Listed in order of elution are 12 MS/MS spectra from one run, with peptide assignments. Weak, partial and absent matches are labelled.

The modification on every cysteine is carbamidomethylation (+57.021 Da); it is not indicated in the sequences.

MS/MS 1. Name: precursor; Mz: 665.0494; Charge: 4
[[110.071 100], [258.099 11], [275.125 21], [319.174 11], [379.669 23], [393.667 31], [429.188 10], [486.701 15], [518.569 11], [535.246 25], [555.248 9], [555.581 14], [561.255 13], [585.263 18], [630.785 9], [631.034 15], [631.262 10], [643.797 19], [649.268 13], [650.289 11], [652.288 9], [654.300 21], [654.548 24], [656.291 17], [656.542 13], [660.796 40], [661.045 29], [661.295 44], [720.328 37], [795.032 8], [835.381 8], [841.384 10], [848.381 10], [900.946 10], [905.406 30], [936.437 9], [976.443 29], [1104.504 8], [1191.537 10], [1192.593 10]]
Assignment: HHEASSHADISRHSQAGQGQSEGSR at M+1
Estimated probability: 80%
Next best: HHEASSHADISRHSQ[Deamidated]AGQGQSEGSR, probability 10%
Identified fragments, assuming the first: imm. H (110.071), y7 (720.328), b7(2+) (393.667), y9 (905.406), y10 (976.443), y5 (535.246), b2 (275.125), b12-NH3(2+) (656.291), b9(2+) (486.701), b6 (649.268), y3 (319.174), b8(2+) (429.188), y8 (848.381), y12 (1191.537), b6-H2O (631.262), y11 (1104.504)

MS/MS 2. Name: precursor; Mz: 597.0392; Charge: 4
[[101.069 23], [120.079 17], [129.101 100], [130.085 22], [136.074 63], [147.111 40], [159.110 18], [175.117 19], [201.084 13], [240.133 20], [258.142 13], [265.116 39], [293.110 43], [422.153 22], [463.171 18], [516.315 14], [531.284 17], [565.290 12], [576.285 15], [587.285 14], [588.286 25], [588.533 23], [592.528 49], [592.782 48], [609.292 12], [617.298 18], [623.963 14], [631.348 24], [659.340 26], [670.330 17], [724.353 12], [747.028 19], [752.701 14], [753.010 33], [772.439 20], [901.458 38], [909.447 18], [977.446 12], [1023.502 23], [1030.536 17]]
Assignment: KSVEDRFDQQKNDYDQLQK at M+1
Estimated probability: 90%
Mods: none
Identified fragments: y1-H2O (129.101), imm. Y (136.074), prec-NH3(4+) (592.528), prec-NH3(4+) M+1 (592.782), y1 (147.111), y5 (631.348), y1-NH3 (130.085), y7 (909.447), b10(2+) (617.298), imm. F (120.079), y9(2+) (576.285), y18(3+) (752.701), y4 (516.315), y2-NH3 (258.142), y14(3+) (609.292)

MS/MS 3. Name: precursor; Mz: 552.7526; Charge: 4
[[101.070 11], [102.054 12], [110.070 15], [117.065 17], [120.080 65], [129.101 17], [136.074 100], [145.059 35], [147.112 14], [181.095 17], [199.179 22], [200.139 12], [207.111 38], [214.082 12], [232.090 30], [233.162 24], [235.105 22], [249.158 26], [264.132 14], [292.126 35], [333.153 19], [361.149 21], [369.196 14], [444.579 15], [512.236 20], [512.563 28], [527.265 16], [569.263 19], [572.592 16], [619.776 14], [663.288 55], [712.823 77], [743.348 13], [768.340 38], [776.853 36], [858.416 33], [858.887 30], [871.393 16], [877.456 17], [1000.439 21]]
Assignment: SGSFIYQVSTHEQSESAHGR at M+1
Estimated probability: 80%
Next best: SGSFIYQ[Deamidated]VSTHEQSESAHGR, probability 5%; SGSFLYQ[Deamidated]VSTHEQSESAHGR, probability 5%
Identified fragments, assuming the first: imm. Y (136.074), y13(2+) (712.823), imm. F (120.080), y12(2+) (663.288), y14-NH3(2+) (768.340), int SF-CO (207.111), y14(2+) (776.853), int YQ (292.126), b2 (145.059), b3 (232.090), int SF (235.105), y9 (1000.439), b4-H2O (361.149), a2 (117.065), y8 (871.393), y5 (527.265), y15(3+) (572.592), imm. H (110.070), y3 (369.196), y5(2+) (264.132), y11(2+) (619.776), y7 (743.348), imm. E (102.054), b3-H2O (214.082), imm. Q (101.070)

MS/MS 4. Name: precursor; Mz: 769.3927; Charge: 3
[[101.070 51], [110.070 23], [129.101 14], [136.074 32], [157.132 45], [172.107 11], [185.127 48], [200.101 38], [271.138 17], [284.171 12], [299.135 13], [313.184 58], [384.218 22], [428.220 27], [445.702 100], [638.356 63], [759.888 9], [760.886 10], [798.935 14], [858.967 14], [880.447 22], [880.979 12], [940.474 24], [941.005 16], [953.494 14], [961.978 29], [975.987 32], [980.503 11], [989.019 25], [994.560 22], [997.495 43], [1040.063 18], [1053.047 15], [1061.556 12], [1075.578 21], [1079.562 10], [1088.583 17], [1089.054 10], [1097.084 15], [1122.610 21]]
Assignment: LAQAYYESTRKEN[Deamidated]LPISGHK
Estimated probability: 90%
Mods: deamidation on N13
Identified fragments: y6 (638.356), b3 (313.184), imm. Q (101.070), b2 (185.127), a2 (157.132), y17(2+) (997.495), int AQ (200.101), imm. Y (136.074), y16(2+) (961.978), y4 (428.220), imm. H (110.070), b4 (384.218), y15(2+) (880.447), int AQA (271.138), y1-H2O (129.101), y2 (284.171), int AQ-CO (172.107)

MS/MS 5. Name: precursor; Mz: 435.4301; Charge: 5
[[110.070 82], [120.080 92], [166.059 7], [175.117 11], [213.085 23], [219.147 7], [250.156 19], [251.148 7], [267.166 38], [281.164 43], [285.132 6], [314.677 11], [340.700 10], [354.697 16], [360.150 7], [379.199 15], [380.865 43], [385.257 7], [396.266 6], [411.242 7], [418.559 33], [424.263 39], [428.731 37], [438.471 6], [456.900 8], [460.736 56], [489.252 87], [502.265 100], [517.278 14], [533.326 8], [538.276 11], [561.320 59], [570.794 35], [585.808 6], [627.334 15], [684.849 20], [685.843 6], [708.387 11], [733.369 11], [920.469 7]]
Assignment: RPLGHFPDIHFVEEAPRR
Estimated probability: 99%
Mods: none
Identified fragments: y8(2+) (502.265), imm. F (120.080), y12(3+) (489.252), imm. H (110.070), b5 (561.320), b8(2+) (460.736), y9(3+) (380.865), b5(2+) (281.164), b4 (424.263), y7(2+) (428.731), y9(2+) (570.794), y10(3+) (418.559), int PD (213.085), y11(2+) (684.849), y4(2+) (250.156), b6(2+) (354.697), y6(2+) (379.199), y10(2+) (627.334), b9(2+) (517.278), y1 (175.117), b6 (708.387), y12(2+) (733.369), y13(3+) (538.276), y5(2+) (314.677), y11(3+) (456.900), a5 (533.326), int IH (251.148), y3-NH3 (411.242), int FPD (360.150), b8 (920.469), b10(2+) (585.808), a4 (396.266), int HF (285.132)

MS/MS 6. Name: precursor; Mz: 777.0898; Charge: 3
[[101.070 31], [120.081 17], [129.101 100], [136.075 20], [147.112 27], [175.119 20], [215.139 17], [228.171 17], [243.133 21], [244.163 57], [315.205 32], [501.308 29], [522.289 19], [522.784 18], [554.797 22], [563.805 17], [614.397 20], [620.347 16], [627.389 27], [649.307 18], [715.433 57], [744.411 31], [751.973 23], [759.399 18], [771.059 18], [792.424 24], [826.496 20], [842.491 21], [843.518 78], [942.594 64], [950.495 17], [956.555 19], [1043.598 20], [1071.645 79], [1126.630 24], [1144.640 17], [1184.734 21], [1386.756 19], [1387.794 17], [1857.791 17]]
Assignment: VKGTAGLSQNSTLEVQTLSVAPK at M+1
Estimated probability: 55%
Next best: VKGTAGLSQNSTLEVQ[Deamidated]TLSVAPK, probability 15%; VKGTAGLSQN[Deamidated]STLEVQTLSVAPK, probability 10%; something unlisted, probability 20%
Identified fragments, assuming the first: y1-H2O (129.101), y7 (715.433), y2 (244.163), y3 (315.205), imm. Q (101.070), y5 (501.308), y1 (147.112), b7 (627.389), y6 (614.397), b12-H2O(2+) (563.805), b2 (228.171), b13-H2O(2+) (620.347)

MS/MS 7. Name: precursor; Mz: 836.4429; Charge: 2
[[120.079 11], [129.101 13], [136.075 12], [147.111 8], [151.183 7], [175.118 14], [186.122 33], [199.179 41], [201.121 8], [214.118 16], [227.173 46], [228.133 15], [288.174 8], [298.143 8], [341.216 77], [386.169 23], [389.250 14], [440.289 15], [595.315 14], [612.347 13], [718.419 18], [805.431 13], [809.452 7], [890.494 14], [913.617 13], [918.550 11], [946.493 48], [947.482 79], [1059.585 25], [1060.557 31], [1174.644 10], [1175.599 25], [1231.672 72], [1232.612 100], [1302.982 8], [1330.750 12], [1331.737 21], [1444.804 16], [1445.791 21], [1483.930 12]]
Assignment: ILNVGDIGGN[Deamidated]ETVTLR
Estimated probability: 99%
Mods: deamidation on N10
Identified fragments: y12 (1232.612), y9 (947.482), b3 (341.216), b2 (227.173), a2 (199.179), int NV-CO (186.122), y10 (1060.557), y11 (1175.599), int NVGD (386.169), y6 (718.419), int NV (214.118), int LN (228.133), b4 (440.289), y3 (389.250), b6-NH3 (595.315), y1 (175.118), b6 (612.347), int TV (201.121)

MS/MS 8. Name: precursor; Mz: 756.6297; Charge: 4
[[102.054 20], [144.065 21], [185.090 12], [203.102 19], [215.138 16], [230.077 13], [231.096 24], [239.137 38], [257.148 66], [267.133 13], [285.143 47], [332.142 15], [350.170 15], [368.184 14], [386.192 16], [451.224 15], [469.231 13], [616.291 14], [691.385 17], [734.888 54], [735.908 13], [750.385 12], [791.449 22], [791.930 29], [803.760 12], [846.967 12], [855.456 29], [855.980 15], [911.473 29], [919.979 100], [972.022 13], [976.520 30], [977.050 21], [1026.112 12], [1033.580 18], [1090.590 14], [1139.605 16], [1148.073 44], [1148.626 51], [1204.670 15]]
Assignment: [Acetyl]-ELTTEIDNNIEQISSYKSEITELRR
Estimated probability: 90%
Mods: acetylation on the N-terminus
Identified fragments: y15(2+) (919.979), a2 (257.148), y12(2+) (734.888), b2 (285.143), y19(2+) (1148.073), y16(2+) (976.520), y14(2+) (855.456), y15-NH3(2+) (911.473), int TE (231.096), a1 (144.065), imm. E (102.054), int TT (203.102), y11(2+) (691.385), int LT (215.138), b3 (386.192), int TTE (332.142), b3-H2O (368.184), b5 (616.291), b4-H2O (469.231), b2-H2O (267.133), int DN (230.077), int TT-H2O (185.090)

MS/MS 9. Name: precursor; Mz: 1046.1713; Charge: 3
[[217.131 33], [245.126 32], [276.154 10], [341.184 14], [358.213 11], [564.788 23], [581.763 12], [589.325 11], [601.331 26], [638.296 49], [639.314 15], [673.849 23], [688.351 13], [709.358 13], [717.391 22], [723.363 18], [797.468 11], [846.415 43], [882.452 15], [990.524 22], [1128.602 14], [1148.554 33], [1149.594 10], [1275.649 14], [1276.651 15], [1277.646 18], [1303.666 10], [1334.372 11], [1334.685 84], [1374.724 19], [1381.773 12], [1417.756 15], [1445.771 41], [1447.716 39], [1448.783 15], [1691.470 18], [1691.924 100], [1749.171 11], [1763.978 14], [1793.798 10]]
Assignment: IPDKFPVTDDM[Oxidation]VAPFLGEGTCLQAELEK
Estimated probability: 90%
Mods: oxidation on M11
Identified fragments: b11(2+) (638.296), y15(2+) (846.415), y13 (1447.716), y10 (1148.554), b5 (601.331), b10(2+) (564.788), y6 (717.391), b13(2+) (723.363), y11(2+) (639.314), b6-NH3(2+) (341.184), y5 (589.325), b7 (797.468), int PFL (358.213), y2 (276.154)

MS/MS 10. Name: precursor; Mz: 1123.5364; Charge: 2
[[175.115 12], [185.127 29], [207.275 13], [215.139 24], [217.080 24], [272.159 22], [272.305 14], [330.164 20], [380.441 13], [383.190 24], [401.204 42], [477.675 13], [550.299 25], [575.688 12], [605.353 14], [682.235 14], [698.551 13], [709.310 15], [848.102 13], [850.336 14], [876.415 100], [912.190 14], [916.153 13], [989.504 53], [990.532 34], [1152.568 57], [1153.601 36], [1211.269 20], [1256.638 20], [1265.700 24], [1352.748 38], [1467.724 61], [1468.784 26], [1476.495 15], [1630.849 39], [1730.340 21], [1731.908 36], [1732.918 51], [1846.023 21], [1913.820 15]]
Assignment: ALSELTYDSLYLPNDFVER at M+1
Estimated probability: 90%
Mods: none
Identified fragments: y7 (876.415), y12 (1467.724), y9 (1152.568), y8 (989.504), b4 (401.204), b2 (185.127), y4 (550.299), b4-H2O (383.190), b3 (272.159), int LSE (330.164), y1 (175.115)

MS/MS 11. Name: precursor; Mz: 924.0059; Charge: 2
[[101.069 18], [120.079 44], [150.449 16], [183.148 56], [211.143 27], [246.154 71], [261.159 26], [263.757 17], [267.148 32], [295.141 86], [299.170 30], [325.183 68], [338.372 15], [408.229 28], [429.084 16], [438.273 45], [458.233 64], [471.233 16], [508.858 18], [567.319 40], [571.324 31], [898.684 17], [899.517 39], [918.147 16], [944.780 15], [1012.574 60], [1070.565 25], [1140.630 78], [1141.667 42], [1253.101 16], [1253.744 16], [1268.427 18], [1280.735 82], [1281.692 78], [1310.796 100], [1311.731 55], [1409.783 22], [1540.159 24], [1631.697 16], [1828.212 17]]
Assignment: FFLQGIQLNTILPDAR at M+1
Estimated probability: 60%
Next best: FFLQ[Deamidated]GIQLNTILPDAR, probability 15%; FFLQGIQ[Deamidated]LNTILPDAR, probability 15%
Identified fragments, assuming the first: b2 (295.141), y10 (1140.630), y2 (246.154), y4 (458.233), y9 (1012.574), imm. F (120.079), a2 (267.148), y5 (571.324), int LQG (299.170), b3 (408.229), imm. Q (101.069)

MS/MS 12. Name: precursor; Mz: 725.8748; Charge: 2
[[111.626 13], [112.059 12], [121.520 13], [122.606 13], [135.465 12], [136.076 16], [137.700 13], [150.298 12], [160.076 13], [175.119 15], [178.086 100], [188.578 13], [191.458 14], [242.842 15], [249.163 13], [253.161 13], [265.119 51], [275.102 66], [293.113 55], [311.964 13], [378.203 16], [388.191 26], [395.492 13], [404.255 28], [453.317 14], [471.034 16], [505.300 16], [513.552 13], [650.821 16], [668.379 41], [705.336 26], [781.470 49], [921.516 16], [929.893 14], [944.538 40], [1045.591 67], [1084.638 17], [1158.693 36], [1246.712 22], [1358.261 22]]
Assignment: [Acetyl]-YSLTYIYTGLSK
Estimated probability: 90%
Mods: acetylation on the N-terminus
Identified fragments: a1 (178.086), b2-H2O (275.102), b2 (293.113), a2 (265.119), y4 (404.255), b3-H2O (388.191), y5 (505.300), imm. Y (136.076), a3 (378.203)

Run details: The specimen is from Homo sapiens. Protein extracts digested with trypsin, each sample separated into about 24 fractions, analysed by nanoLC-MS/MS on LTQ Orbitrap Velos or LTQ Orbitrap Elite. The sample was digested using trypsin. Fragmentation: HCD.